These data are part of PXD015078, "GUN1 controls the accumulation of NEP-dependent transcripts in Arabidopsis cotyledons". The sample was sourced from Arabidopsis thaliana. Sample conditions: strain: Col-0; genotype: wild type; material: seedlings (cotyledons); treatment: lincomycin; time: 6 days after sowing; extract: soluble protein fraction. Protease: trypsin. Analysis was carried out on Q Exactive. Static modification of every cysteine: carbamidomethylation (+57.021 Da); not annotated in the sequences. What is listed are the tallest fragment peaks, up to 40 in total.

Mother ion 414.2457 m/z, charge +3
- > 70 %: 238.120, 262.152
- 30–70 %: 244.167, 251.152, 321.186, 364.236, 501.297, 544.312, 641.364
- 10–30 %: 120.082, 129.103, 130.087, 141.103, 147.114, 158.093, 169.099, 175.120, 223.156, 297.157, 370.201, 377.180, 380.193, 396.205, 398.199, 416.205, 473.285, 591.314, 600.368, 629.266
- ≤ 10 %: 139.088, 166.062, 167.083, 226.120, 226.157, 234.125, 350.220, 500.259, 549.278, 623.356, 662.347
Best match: LHLHVPAGATPK
Assignment confidence: secure
Lower-ranked matches: -
PTMs: none
Molecular formula: C57H93N17O14
Error: +5.2 ppm
Explained intensity: 45%
Bond coverage: 7 of 11
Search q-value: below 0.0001
Measured neutral mass: 1239.715 Da
Assignments:
b2 251.15
y2 244.17
b3 364.24
y7 641.36
y6 544.31
y7 2+ 321.19
b4 501.30
y1-H2O 129.10
a2 223.16
y1 147.11
b5 600.37
internal-PAGA 297.16
y1-NH3 130.09
y7-H2O 623.36
y2-H2O 226.16
internal-LHV 350.22
internal-PAG 226.12